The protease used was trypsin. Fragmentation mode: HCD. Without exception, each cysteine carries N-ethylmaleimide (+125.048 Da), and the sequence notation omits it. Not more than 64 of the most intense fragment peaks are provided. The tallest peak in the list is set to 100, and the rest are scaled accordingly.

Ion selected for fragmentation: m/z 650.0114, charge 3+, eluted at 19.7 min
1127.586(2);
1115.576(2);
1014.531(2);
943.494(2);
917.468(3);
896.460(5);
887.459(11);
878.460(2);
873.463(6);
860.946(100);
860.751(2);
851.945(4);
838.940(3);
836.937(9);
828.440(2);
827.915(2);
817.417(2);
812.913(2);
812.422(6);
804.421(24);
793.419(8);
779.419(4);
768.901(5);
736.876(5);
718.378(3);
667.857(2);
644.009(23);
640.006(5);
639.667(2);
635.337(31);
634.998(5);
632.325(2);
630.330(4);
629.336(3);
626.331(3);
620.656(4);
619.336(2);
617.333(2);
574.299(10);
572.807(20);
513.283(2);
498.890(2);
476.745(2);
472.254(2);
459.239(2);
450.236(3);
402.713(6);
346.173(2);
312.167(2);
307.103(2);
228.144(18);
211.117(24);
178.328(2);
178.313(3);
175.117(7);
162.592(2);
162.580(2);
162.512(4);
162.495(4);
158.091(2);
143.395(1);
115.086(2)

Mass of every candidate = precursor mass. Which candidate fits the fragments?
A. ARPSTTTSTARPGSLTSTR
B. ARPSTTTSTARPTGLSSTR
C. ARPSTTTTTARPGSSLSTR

C
Matched fragment ions of the b and y series: 12 for A, 13 for B and 18 for C.

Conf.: secure, 99%
Fragment assignments: y1-17 (158.091), y1 (175.117), b2-17 (211.117), b2 (228.144), y3-17 (346.173), y8^2 (402.713), b9-18^2 (450.236), b9^2 (459.239), y9-17^2 (472.254), b5 (513.283), b11^2 (572.807), y17^3 (574.299), y12^2 (617.333), y18^3 (626.331), prec-18^3 (644.009), y13^2 (667.857), y14^2 (718.378), b15^2 (736.876), y15^2 (768.901), b16^2 (793.419), y8 (804.421), y16^2 (812.422), b17^2 (836.937), y17-18^2 (851.945), y17^2 (860.946), b18-18^2 (878.460), b18^2 (887.459), b9 (917.468), y9-17 (943.494), y10-17 (1014.531), y11-17 (1115.576), b11-17 (1127.586)